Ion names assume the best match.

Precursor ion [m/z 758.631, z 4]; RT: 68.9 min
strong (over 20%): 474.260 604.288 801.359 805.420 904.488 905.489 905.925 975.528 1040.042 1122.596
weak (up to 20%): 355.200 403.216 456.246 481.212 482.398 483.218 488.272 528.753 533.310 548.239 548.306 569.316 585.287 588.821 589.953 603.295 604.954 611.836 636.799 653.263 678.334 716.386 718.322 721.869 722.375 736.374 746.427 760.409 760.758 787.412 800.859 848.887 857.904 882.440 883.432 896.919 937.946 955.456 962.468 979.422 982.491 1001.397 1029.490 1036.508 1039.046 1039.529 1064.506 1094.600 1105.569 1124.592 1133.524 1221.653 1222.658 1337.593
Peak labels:
- 355.200: int. PISG
- 403.216: b8^2+
- 456.246: y4-H2O
- 474.260: y4
- 488.272: b10^2+
- 533.310: b5
- 585.287: y5-H2O
- 603.295: y5
- 604.288: y16^3+
- 678.334: int. PISGWH
- 716.386: y6
- 787.412: b8-H2O
- 800.859: y14^2+
- 805.420: b8
- 848.887: y15-NH3^2+
- 896.919: y16-H2O^2+
- 904.488: b9
- 905.489: b9 iso1
- 905.925: y16^2+
- 955.456: y17^2+
- 962.468: b27^3+
- 975.528: b10
- 1064.506: y19^2+
- 1094.600: a11
- 1105.569: b11-NH3
- 1122.596: b11
- 1133.524: y10
- 1221.653: b12
- 1222.658: b12 iso1
Putative peptide: KIGYASQGVAFVPISGWHGDNMIEPTEK
Assignment confidence: fairly confident
PTMs: none | Monoisotopic mass: 3030.4909 Da | Intensity explained: 61% | Backbone bonds with an ion: 12 of 27 | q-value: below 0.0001 | Neutral mass: 3030.495 Da | Residues whose order the peaks leave open: K1-A5, S6-G8, P13-I14, S15-H18, G19-M22, P25-E27

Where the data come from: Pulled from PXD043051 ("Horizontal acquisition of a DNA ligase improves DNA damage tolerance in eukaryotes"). Sample origin: Adineta vaga. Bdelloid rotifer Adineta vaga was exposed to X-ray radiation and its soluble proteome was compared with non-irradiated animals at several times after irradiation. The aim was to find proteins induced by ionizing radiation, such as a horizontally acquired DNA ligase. Sample details: material: whole animal soluble protein extract. Cleaved with trypsin. The peptides were measured on timsTOF Pro.